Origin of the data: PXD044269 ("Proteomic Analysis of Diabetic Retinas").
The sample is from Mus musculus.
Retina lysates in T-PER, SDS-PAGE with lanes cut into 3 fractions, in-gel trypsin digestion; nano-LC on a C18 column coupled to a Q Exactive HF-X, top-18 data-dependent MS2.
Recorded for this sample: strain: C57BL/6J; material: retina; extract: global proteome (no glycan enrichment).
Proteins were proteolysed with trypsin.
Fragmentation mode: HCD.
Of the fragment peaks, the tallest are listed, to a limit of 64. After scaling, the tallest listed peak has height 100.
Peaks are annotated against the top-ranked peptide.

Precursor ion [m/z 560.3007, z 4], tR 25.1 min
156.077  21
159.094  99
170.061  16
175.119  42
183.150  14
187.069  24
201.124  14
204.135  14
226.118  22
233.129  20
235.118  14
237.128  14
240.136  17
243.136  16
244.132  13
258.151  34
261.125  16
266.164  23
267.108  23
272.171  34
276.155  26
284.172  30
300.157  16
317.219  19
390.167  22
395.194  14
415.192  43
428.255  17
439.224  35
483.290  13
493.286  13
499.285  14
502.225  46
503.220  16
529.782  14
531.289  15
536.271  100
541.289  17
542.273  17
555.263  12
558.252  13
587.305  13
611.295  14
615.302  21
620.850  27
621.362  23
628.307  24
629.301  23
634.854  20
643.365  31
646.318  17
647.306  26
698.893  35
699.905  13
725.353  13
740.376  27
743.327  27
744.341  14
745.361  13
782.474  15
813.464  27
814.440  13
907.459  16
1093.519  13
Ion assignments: y2+ 284.172 | y5+ 628.307 | y6+ 743.327 | b3+ 415.192 | b4+ 502.225 | b5+ 615.302 | b7++ 395.194 | b9++ 529.782 | b11++ 634.854 | b12++ 698.893 | b13+++ 499.285 | a2+ 272.171
Peptide: (ac)-RTDSLSSLRPIKVDSQEHK
Confidence in the match: fairly confident
Could also be: n/a
Modified residues: acetylation on the N-terminus
Precursor error: -1.2 ppm
Matched intensity: 22%
Backbone bonds with an ion: 10 of 18
Protein match: Beta-crystallin B2 (Crybb2, P62696)
Position in protein: 90-108